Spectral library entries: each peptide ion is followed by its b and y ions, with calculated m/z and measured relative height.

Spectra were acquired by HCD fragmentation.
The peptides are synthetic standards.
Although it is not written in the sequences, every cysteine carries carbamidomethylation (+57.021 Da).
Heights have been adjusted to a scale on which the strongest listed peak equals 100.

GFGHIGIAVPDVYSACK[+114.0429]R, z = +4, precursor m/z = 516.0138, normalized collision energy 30
  (175.12,5) <y1>
  (205.10,1) <b2>
  (289.15,2) <y3++>
  (368.18,2) <y5++>
  (377.21,6) <b8++>
  (399.18,4) <b4>
  (403.86,15) <y9+++>
  (417.26,7) <y2>
  (426.74,2) <b9++>
  (449.71,5) <y6++>
  (499.25,4) <y7++>
  (512.26,9) <b5>
  (556.76,4) <y8++>
  (569.28,9) <b6>
  (577.29,23) <y3>
  (605.29,100) <y9++>
  (648.32,18) <y4>
  (654.82,3) <y10++>
  (682.37,18) <b7>
  (735.36,48) <y5>
  (753.40,81) <b8>
  (852.47,20) <b9>
  (898.42,41) <y6>
  (997.49,14) <y7>
  (1112.52,10) <y8>
  (1209.57,3) <y9>

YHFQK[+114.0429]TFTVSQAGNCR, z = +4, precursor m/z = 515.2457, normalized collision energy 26
  (175.12,4) <y1>
  (253.61,9) <y4++>
  (289.13,15) <y5++>
  (301.13,13) <b2>
  (335.15,8) <y2>
  (396.67,8) <y7++>
  (448.20,6) <b3>
  (449.19,23) <y3>
  (451.89,4) <b10+++>
  (506.21,100) <y4>
  (570.27,6) <y10++>
  (575.28,18) <b14+++>
  (576.26,14) <b4>
  (577.25,86) <y5>
  (584.28,21) <b8++>
  (632.30,4) <y15+++>
  (633.82,25) <b9++>
  (677.33,21) <b10++>
  (705.31,9) <y6>
  (741.36,9) <b11++>
  (741.86,12) <y12++>
  (792.34,8) <y7>
  (1167.56,4) <b8>

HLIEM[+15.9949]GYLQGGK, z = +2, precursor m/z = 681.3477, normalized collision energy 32
  (147.11,7) <y1>
  (204.13,10) <y2>
  (251.15,100) <b2>
  (261.16,32) <y3>
  (349.17,1) <b6++>
  (364.23,18) <b3>
  (389.21,19) <y4>
  (430.70,1) <b7++>
  (493.28,8) <b4>
  (502.30,13) <y5>
  (665.36,3) <y6>
  (697.33,5) <b6>
  (722.38,12) <y7>
  (860.40,11) <b7>
  (869.42,7) <y8>
  (973.48,7) <b8>
  (998.46,16) <y9>
  (1101.54,4) <b9>
  (1111.55,37) <y10>
  (1158.56,2) <b10>
  (1215.58,2) <b11>
  (1224.63,9) <y11>

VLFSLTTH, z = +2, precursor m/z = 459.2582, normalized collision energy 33
  (156.08,100) <y1>
  (213.16,58) <b2>
  (257.12,62) <y2>
  (358.17,46) <y3>
  (471.26,22) <y4>
  (558.29,62) <y5>
  (705.36,97) <y6>
  (818.44,15) <y7>

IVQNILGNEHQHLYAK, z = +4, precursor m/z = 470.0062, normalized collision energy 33
  (147.11,32) <y1>
  (213.16,25) <b2>
  (218.15,41) <y2>
  (341.22,29) <b3>
  (381.21,35) <y3>
  (399.53,4) <y10+++>
  (437.23,3) <y11+++>
  (448.74,17) <y7++>
  (455.26,42) <b4>
  (494.30,12) <y4>
  (513.26,6) <y8++>
  (568.35,17) <b5>
  (570.28,11) <y9++>
  (598.79,100) <y10++>
  (631.36,13) <y5>
  (655.34,48) <y11++>
  (711.88,5) <y12++>
  (759.41,8) <y6>
  (768.90,5) <y13++>
  (896.47,7) <y7>
  (1025.52,2) <y8>
  (1196.58,3) <y10>
  (1309.66,1) <y11>

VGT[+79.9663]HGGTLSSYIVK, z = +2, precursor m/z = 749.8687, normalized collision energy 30
  (147.11,97) <y1>
  (246.18,94) <y2>
  (359.27,23) <y3>
  (475.17,12) <b4>
  (570.74,11) <b11++>
  (581.32,93) <y11++>
  (627.28,9) <b12++>
  (696.39,26) <y6>
  (809.48,11) <y7>
  (967.55,32) <y9>
  (1024.57,100) <y10>
  (1140.47,24) <b11>
  (1161.63,16) <y11>
  (1253.56,34) <b12>
  (1352.62,19) <b13>

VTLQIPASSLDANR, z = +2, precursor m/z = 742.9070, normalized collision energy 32
  (175.12,2) <y1>
  (201.12,6) <b2>
  (314.21,2) <b3>
  (360.20,8) <y3>
  (442.27,14) <b4>
  (465.74,4) <y9++>
  (475.23,1) <y4>
  (555.35,3) <b5>
  (675.34,1) <y6>
  (762.37,3) <y7>
  (833.41,3) <y8>
  (930.46,100) <y9>
  (1043.55,11) <y10>
  (1171.61,4) <y11>
  (1284.69,1) <y12>

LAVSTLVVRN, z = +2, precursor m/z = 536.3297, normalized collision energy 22
  (133.06,11) <y1>
  (185.13,62) <b2>
  (284.20,36) <b3>
  (289.16,21) <y2>
  (351.22,1) <y6++>
  (371.23,16) <b4>
  (388.23,27) <y3>
  (444.27,29) <y8++>
  (470.30,31) <b9++>
  (472.28,9) <b5>
  (479.79,7) <y9++>
  (487.30,56) <y4>
  (585.36,18) <b6>
  (600.38,36) <y5>
  (684.43,12) <b7>
  (701.43,38) <y6>
  (783.50,7) <b8>
  (788.46,100) <y7>
  (887.53,59) <y8>
  (939.60,9) <b9>
  (958.57,15) <y9>

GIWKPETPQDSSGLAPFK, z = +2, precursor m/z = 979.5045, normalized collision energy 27
  (147.11,3) <y1>
  (171.11,2) <b2>
  (294.18,1) <y2>
  (357.19,36) <b3>
  (391.23,43) <y3>
  (462.27,10) <y4>
  (485.29,11) <b4>
  (582.34,4) <b5>
  (632.38,2) <y6>
  (711.38,6) <b6>
  (737.36,8) <y14++>
  (801.41,36) <y15++>
  (806.44,17) <y8>
  (812.43,14) <b7>
  (894.45,22) <y16++>
  (921.47,2) <y9>
  (1146.58,27) <y11>
  (1152.57,9) <b10>
  (1247.63,10) <y12>
  (1376.67,2) <y13>
  (1473.72,100) <y14>
  (1496.74,4) <b14>
  (1567.78,13) <b15>
  (1601.82,2) <y15>

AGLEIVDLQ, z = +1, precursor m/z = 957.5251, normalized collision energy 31
  (147.08,21) <y1>
  (242.15,29) <b3>
  (260.16,20) <y2>
  (371.19,100) <b4>
  (375.19,6) <y3>
  (474.26,12) <y4>
  (484.28,56) <b5>
  (583.34,19) <b6>
  (698.37,29) <b7>